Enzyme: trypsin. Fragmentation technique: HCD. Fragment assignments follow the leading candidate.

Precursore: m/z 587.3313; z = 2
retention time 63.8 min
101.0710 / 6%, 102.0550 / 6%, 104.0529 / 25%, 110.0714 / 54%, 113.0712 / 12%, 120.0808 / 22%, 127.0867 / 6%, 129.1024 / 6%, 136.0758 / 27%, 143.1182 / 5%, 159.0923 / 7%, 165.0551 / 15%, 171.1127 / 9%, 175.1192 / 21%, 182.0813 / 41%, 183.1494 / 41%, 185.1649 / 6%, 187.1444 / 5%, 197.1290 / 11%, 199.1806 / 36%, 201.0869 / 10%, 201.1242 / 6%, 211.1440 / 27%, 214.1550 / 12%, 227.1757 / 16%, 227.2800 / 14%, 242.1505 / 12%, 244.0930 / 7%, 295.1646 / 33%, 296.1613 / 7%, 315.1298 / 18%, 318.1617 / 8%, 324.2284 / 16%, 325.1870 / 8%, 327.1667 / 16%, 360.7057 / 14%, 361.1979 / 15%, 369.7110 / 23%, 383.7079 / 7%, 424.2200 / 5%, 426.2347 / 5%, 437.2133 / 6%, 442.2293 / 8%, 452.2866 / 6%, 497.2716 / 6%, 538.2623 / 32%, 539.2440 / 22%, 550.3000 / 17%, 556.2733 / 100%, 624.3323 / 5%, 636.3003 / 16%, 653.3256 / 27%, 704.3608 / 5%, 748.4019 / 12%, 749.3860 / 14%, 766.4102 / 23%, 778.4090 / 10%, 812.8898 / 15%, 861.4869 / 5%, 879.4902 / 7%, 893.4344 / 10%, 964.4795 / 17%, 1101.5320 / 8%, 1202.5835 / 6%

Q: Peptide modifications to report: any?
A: No, none to report.

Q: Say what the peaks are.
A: {"y1 +Y": 182.0813, "y2 +L": 295.1646, "b2 +QI": 242.1505, "b4 +AE": 442.2293, "b5 +N": 556.2733, "b6 +P": 653.3256, "b7 +I": 766.4102, "b8 +L": 879.4902, "b3-17": 296.1613, "b4-18": 424.2200, "b5-18": 538.2623, "b5-17": 539.2440, "b6-17": 636.3003, "b7-18": 748.4019, "b7-17": 749.3860, "a1": 101.0710, "a2": 214.1550, "int PI-28": 183.1494, "int IL-28": 199.1806, "int AE": 201.0869, "int PI": 211.1440, "int IL": 227.1757, "int EN": 244.0930, "int AEN": 315.1298, "int PIL": 324.2284, "int NPI": 325.1870, "imm(E)": 102.0550, "imm(Y)": 136.0758}

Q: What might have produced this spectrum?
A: QIAENPILLY
How sure: near certain
Next best: none in contention

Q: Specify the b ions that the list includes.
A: b2, b4, b5, b6, b7 and b8.